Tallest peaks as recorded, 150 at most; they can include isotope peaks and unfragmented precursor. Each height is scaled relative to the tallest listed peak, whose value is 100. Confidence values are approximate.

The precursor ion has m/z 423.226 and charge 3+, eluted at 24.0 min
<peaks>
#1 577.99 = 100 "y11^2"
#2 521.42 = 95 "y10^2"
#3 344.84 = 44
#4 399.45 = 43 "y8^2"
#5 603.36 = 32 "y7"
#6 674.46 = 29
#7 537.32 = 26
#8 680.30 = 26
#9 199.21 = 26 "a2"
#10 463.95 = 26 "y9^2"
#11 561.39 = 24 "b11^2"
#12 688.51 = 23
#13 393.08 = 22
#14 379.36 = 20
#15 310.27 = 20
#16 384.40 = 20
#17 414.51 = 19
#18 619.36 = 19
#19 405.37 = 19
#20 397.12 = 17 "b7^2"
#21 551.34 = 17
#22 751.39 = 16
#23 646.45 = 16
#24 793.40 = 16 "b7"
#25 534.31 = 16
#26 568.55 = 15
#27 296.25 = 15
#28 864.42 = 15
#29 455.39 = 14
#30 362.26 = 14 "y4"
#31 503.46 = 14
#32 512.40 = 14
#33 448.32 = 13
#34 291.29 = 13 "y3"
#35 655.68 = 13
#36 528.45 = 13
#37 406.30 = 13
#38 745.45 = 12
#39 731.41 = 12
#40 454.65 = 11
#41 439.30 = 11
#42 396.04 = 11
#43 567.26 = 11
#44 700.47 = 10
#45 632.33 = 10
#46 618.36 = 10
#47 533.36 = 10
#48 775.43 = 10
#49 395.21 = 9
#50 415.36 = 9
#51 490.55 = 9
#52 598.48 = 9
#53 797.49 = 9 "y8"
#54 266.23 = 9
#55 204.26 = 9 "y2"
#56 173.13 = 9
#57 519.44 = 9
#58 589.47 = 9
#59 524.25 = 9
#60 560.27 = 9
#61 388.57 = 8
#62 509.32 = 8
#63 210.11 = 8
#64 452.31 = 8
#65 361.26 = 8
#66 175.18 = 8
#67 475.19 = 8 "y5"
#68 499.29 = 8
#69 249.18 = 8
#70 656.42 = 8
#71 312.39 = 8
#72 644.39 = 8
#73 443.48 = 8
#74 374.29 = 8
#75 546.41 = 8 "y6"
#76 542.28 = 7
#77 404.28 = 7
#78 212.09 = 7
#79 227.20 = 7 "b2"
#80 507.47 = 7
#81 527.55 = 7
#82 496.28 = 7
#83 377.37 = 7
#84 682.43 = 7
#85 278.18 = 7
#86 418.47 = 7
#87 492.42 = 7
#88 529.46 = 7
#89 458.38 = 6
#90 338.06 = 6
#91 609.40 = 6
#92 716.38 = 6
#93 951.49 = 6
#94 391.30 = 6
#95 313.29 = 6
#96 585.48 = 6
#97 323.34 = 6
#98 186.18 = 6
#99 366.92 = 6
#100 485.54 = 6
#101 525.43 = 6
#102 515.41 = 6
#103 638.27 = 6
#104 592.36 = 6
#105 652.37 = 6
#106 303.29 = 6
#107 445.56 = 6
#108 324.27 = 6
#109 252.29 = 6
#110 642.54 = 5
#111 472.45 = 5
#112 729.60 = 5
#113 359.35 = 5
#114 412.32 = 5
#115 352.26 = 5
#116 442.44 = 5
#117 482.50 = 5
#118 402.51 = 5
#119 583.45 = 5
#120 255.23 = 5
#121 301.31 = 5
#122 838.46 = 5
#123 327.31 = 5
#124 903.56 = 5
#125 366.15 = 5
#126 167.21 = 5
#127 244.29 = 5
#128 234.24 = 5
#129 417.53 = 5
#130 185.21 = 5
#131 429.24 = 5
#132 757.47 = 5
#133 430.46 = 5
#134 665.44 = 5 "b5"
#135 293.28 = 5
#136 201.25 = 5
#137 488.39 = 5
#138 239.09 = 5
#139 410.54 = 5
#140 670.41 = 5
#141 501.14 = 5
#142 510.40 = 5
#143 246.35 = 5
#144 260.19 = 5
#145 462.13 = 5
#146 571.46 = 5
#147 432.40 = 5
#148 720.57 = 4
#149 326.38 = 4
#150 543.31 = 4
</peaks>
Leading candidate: LLDEH[+57.0215]GAIASGK, 85% / anything else, 15%
Mods: carbamidomethylation on H5
Calculated mass: 1266.6568 Da
Explained intensity: 27%
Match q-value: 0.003
Neutral mass: 1266.656 Da
Order not shown by the fragments: none

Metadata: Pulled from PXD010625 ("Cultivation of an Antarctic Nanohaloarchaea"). Sample details: run type: fraction series; organism: Candidatus Nanohaloarchaeum antarcticus with Halorubrum lacusprofundi (enrichment co-culture); material: cells (whole cell protein extract); extract: SDS-PAGE gel slice, in-gel trypsin digest; fraction: gel slice 52-95 kDa. Proteins were proteolysed with trypsin. Recorded on Orbitrap Fusion Lumos. Fragment masses are of low resolution, good to about 0.5 m/z.